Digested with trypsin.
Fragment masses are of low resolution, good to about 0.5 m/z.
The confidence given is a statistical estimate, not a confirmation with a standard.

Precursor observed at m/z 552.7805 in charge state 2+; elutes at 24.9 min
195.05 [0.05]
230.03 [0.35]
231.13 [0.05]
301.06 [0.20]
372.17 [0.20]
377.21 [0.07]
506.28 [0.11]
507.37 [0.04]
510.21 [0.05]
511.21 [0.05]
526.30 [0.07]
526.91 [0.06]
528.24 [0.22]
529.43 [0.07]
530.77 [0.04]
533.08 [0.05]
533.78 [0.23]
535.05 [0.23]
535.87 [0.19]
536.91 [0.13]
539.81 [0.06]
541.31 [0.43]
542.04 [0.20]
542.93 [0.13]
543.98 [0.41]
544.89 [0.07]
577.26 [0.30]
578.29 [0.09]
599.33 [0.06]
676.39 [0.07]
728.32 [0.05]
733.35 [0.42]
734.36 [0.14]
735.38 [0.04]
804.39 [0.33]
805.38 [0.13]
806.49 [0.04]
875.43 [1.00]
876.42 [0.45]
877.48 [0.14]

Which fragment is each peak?
b2: 230.03
b3: 301.06
b4: 372.17
y3: 377.21
y4: 506.28
y4 13C: 507.37
b6-H2O: 510.21
b6: 528.24
b6 13C: 529.43
precursor-H2O²⁺: 543.98
y5: 577.26
y5 13C: 578.29
b7: 599.33
y6: 676.39
b8: 728.32
y7: 733.35
y7 13C: 734.36
y8: 804.39
y8 13C: 805.38
y9: 875.43
y9 13C: 876.42

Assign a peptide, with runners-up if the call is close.
TQAAGVAETEK
Confidence in the match: 99%
Next best: -

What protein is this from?
Zn-dependent protease (C4618_07250, A0A0H1GSQ7, Streptococcus agalactiae), residues 149 to 159; it is shared, with other genes numbering 5.

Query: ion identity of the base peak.
It is y9 at m/z 875.43: the last 9 residues (AAGVAETEK), charge 1+.